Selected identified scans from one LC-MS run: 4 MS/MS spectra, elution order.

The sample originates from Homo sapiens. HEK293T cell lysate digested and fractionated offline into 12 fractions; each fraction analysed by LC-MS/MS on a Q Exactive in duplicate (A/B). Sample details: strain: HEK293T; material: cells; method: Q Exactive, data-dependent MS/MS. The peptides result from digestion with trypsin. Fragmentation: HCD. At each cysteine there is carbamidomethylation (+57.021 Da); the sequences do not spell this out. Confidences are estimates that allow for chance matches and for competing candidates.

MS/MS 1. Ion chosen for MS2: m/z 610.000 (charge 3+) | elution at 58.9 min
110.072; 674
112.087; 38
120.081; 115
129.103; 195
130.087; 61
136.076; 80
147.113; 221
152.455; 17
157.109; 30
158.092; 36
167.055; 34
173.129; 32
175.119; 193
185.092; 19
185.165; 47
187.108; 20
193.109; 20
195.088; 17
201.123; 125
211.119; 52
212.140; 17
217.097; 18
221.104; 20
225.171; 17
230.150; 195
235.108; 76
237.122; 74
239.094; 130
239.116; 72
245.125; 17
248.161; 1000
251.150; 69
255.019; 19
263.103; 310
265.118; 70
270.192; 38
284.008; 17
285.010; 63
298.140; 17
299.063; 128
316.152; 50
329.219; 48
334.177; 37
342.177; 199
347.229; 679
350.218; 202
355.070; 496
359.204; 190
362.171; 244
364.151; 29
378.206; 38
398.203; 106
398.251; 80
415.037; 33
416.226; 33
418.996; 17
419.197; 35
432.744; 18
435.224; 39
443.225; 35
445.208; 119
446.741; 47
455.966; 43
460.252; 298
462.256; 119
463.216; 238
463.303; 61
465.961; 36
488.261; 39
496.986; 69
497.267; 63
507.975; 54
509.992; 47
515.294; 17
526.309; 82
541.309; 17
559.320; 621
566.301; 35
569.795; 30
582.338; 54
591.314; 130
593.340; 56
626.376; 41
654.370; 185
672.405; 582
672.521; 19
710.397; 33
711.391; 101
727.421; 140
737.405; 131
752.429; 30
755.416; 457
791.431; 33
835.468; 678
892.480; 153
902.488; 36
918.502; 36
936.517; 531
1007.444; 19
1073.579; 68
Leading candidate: RIQQQTHTYIVTPSR [very high]
Monoisotopic mass: 1826.9751 Da | Matched intensity: 50% | Bonds covered: 12 of 14 | Neutral mass: 1826.978 Da
Marked peaks:
110.07,H immonium
112.09,R-NH3 immonium
136.08,Y immonium
157.11,y1-H2O
158.09,y1-NH3
173.13,VT-CO internal
175.12,y1
185.09,PS internal
201.12,VT internal
211.12,TH-CO internal
221.10,TH-H2O internal
237.12,TY-CO internal
239.12,TH internal
245.13,y2-NH3
265.12,TY internal
270.19,b2
342.18,y3-NH3
359.20,y3
378.21,TYI internal
398.25,b3
443.23,y4-NH3
446.74,b7^2
460.25,y4
488.26,b8-H2O^2
497.27,b8^2
526.31,b4
541.31,y5-H2O
559.32,y5
569.80,b9-H2O^2
626.38,a5
654.37,b5
672.41,y6
727.42,a6
737.41,b6-H2O
755.42,b6
835.47,y7
892.48,b7
918.50,y8-H2O
936.52,y8
1073.58,y9

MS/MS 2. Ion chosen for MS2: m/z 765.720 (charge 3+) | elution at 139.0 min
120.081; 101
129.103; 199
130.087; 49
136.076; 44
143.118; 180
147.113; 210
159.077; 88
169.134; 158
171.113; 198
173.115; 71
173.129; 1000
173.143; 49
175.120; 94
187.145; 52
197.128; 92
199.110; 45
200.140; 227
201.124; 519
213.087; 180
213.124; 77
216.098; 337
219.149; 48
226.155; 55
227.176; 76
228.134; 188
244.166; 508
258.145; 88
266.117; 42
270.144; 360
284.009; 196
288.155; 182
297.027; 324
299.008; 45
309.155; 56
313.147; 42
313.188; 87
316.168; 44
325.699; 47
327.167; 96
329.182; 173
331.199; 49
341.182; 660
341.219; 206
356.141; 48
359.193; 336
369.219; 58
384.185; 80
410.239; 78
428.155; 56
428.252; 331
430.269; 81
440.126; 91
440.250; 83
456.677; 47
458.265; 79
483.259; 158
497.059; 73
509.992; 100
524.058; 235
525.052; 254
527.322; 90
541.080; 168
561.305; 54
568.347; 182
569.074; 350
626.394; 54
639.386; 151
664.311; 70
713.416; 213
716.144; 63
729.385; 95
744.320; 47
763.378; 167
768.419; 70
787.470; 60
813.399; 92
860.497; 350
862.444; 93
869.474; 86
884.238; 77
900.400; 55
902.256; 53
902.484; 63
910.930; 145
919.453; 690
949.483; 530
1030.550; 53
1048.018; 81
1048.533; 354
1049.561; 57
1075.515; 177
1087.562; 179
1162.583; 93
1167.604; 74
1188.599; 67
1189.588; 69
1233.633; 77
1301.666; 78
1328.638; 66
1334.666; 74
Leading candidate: SLSAVPDIGQCHQDELERLK [very high]
Monoisotopic mass: 2294.1325 Da | Matched intensity: 36% | Bonds covered: 10 of 19 | Neutral mass: 2294.138 Da
Marked peaks:
129.10,y1-H2O
130.09,y1-NH3
147.11,y1
173.13,a2
200.14,y3-NH3^2
201.12,b2
258.15,SAV internal
270.14,b3-H2O
288.16,b3
331.20,a4
341.18,b4-H2O
359.19,b4
430.27,a5
440.25,b5-H2O
458.27,b5
527.32,y4-H2O
787.47,y6
813.40,y13^2
902.48,y7
910.93,y15-NH3^2
919.45,y15^2
1030.55,y8
1048.02,y18^2
1167.60,y9

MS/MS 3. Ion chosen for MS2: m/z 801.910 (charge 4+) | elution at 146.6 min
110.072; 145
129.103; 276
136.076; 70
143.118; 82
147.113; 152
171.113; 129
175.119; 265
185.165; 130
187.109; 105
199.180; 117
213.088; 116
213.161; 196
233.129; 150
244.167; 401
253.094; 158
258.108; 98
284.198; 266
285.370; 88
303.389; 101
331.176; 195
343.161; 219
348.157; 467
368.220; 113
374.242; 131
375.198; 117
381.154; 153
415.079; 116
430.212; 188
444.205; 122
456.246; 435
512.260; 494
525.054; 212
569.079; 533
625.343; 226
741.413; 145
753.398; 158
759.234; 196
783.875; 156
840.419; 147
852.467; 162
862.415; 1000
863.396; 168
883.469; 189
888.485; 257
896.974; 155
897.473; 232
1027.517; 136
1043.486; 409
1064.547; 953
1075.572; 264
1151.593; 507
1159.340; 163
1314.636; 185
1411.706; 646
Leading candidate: RPEIPTEQSREENLIPYSPDVQIHAER selected as M+1 [high]
Monoisotopic mass: 3202.6007 Da | Matched intensity: 44% | Bonds covered: 12 of 26 | Neutral mass: 3203.611 Da (M+1 peak)
Marked peaks:
110.07,H immonium
136.08,Y immonium
175.12,y1
343.16,DVQ internal
348.16,PYS internal
375.20,y3
456.25,DVQI internal
512.26,y4
625.34,y5
753.40,y6
783.88,b13^2
840.42,b14^2
852.47,y7
896.97,b15^2
897.47,b15^2+i
1064.55,y9
1151.59,y10
1314.64,y11
1411.71,y12

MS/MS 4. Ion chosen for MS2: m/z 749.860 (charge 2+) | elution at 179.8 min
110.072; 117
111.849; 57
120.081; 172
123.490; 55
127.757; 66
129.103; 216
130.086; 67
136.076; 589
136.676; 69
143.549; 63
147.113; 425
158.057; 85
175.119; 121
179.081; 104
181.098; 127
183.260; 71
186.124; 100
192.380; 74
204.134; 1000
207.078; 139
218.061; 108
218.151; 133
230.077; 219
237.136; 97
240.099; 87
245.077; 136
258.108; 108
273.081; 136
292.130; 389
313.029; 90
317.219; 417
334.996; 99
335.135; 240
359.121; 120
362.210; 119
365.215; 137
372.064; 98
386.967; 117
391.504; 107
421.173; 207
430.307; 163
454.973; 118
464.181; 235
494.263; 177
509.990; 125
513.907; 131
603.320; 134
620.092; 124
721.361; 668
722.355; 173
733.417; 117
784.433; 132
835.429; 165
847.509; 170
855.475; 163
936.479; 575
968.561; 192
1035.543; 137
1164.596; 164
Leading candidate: [+43.0058]-YQEVTNNLEFAK [high]
Monoisotopic mass: 1497.7100 Da | Matched intensity: 34% | Bonds covered: 9 of 11 | Neutral mass: 1497.705 Da
Marked peaks:
120.08,F immonium
129.10,y1-H2O
130.09,y1-NH3
136.08,Y immonium
147.11,y1
179.08,a1
207.08,b1
218.15,y2
335.14,b2
365.22,y3
464.18,b3
494.26,y4
835.43,y7
936.48,y8
1035.54,y9
1164.60,y10